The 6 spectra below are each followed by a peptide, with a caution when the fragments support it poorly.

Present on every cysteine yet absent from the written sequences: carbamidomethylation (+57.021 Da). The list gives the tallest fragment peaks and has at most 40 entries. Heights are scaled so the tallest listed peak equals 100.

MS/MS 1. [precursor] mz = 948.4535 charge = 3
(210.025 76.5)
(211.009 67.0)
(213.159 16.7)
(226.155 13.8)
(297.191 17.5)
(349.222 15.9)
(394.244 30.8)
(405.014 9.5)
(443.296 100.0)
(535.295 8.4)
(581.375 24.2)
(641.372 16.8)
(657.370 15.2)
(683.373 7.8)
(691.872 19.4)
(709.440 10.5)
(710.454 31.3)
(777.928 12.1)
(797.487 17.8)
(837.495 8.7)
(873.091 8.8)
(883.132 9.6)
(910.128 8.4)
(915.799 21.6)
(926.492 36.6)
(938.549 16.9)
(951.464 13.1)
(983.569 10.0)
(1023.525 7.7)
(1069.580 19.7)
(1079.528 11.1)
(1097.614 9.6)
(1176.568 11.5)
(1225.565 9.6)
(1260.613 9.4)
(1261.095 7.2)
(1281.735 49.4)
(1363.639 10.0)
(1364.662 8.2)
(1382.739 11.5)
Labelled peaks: none
Rank 1: no reliable match

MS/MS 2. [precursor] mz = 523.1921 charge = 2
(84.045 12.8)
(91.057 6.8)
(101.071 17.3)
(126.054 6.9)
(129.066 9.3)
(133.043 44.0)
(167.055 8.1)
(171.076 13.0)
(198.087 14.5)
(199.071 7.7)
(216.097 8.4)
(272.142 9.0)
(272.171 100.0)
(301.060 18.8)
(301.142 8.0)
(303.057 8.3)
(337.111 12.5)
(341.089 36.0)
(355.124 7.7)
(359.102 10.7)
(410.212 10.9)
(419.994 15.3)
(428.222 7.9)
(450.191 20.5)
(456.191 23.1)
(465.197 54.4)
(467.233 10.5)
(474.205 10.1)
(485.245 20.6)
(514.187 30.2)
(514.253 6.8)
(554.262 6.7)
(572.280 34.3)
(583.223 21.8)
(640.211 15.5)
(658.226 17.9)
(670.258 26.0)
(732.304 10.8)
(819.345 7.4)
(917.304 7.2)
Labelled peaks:
  272.17 y2 +PR
  583.22 y5 +GSS[Phospho]
  670.26 y6 +S
  917.30 y8 +SC
  216.10 b2 +QS
  428.22 y4-98
  485.25 y5-98
  572.28 y6-98
  732.30 y7-98
  819.35 y8-98
  198.09 b2-18
  199.07 b2-17
  359.10 b3-17
  101.07 a1
  474.21 p-98^2
  514.19 p-18^2
  84.05 imm Q-17
  133.04 imm C(cam)
Rank 1: QSCSGSS[Phospho]PR, probability 0.90 / QSCSGS[Phospho]SPR, probability 0.05
The peaks do not settle the modification site.
Modifications: phosphorylation on S7
Elemental formula: C35H61N14O19PS
Error: +0.1 ppm
Matched intensity: 55%

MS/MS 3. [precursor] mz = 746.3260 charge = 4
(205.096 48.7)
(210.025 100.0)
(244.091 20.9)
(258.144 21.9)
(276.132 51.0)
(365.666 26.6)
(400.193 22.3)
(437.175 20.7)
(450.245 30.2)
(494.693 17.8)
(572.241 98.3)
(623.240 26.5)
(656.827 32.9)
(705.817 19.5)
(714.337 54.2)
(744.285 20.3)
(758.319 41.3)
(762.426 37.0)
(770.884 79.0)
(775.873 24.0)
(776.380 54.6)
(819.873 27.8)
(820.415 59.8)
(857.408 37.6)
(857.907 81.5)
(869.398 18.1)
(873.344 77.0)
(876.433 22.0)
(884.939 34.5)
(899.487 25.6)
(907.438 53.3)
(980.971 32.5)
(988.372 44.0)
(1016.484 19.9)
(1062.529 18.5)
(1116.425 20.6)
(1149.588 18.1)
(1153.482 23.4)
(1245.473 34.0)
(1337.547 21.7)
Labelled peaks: none
Rank 1: no reliable match

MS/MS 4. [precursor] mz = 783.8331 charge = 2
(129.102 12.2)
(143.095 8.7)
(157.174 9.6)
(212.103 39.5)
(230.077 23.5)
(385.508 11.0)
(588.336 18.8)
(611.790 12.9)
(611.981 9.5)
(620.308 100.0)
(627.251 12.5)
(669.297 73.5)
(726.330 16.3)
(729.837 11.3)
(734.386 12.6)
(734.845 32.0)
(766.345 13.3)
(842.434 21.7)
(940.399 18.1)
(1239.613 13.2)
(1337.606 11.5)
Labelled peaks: none
Rank 1: unassigned

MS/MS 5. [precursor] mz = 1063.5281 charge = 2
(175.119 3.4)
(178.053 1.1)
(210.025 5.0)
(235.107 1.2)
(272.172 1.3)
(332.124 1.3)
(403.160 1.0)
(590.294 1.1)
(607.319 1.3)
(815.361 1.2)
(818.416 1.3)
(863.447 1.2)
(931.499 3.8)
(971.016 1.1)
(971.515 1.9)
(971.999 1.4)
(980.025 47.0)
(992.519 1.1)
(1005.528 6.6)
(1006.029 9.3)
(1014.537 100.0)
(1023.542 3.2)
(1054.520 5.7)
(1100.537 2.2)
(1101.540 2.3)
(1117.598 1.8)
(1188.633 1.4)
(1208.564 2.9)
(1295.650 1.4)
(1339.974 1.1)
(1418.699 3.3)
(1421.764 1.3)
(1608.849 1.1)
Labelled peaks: none
Rank 1: no reliable match

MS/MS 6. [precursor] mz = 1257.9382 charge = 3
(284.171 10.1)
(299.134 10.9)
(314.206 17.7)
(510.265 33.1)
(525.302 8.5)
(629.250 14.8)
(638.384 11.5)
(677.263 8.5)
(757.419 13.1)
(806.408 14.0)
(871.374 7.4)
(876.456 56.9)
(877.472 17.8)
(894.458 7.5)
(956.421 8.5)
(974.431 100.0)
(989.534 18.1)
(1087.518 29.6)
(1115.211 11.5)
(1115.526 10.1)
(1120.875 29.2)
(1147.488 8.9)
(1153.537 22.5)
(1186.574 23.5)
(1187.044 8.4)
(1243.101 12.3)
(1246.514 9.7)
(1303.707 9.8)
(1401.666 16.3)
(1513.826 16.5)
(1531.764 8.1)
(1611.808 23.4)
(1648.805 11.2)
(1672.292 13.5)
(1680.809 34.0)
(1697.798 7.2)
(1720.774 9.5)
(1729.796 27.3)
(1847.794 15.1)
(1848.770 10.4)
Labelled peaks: none
Rank 1: no reliable match

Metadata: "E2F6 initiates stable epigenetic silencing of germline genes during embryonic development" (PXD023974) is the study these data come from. Sample: Mus musculus. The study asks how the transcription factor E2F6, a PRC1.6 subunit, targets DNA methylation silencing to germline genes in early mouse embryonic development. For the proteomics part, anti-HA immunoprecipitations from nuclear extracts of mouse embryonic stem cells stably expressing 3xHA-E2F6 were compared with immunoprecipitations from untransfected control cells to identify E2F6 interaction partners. Source instrument: Q Exactive Plus.